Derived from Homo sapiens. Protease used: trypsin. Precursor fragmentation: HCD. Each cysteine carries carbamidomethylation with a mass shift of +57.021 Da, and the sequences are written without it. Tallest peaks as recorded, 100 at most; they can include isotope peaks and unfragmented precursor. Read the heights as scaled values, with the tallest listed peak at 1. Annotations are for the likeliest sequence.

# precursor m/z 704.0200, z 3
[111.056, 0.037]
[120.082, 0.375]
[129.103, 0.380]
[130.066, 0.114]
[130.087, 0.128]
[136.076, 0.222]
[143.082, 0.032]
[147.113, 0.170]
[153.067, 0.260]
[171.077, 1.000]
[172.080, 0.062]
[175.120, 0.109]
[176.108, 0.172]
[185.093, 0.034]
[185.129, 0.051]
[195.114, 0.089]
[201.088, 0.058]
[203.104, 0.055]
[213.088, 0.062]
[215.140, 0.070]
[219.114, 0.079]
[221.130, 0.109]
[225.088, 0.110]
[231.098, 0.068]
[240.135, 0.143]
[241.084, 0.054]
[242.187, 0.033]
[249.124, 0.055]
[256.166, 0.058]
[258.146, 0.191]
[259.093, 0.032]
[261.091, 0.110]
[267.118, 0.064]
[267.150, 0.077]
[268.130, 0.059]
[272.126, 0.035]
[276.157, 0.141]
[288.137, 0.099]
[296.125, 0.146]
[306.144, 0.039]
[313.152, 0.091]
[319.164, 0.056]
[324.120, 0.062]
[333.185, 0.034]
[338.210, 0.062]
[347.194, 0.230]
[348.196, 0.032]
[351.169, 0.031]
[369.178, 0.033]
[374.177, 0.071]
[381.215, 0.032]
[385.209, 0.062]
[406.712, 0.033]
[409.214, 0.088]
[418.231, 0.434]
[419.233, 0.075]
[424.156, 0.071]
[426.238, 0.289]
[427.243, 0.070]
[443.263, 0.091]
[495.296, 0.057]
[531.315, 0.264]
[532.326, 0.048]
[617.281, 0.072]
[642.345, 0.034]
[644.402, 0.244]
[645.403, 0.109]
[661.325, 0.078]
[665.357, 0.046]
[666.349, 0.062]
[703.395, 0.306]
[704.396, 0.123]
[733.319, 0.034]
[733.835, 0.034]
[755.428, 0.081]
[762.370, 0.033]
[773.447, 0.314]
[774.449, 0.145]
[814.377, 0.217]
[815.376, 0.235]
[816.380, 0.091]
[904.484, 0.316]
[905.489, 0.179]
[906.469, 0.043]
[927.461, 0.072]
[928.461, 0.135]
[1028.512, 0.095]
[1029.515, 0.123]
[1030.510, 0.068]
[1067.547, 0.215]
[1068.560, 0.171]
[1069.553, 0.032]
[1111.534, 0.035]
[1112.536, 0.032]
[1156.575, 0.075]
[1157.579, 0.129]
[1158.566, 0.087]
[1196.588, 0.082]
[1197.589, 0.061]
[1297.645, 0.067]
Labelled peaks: y1 +K 147.113 | y2 +E 276.157 | y3 +A 347.194 | y4 +A 418.231 | y5 +L 531.315 | y6 +L 644.402 | y7 +E 773.447 | y8 +M 904.484 | y9 +Y 1067.547 | y10 +E 1196.588 | y11 +T 1297.645 | y1-H2O 129.103 | y1-NH3 130.087 | y2-H2O 258.146 | y7-H2O 755.428 | b2-H2O 225.088 | b3-H2O 296.125 | b4-H2O 409.214 | b6-H2O 666.349 | int. AAI 256.166 | int. AAE 272.126 | int. MEL 374.177 | int. LAAE 385.209 | int. EYM 424.156 | Imm-Y 136.076 | y3 M+1 348.196 | y4 M+1 419.233 | y6 M+1 645.403 | y7 M+1 774.449 | y8 M+1 905.489 | y10 M+1 1197.589
Peptide call: [Acetyl]-EAAIKEETEYMELLAAEK [leaning]; EAAIK[Acetyl]EETEYMELLAAEK [doubtful]
Species: Homo sapiens | Measured neutral mass: 2109.038 Da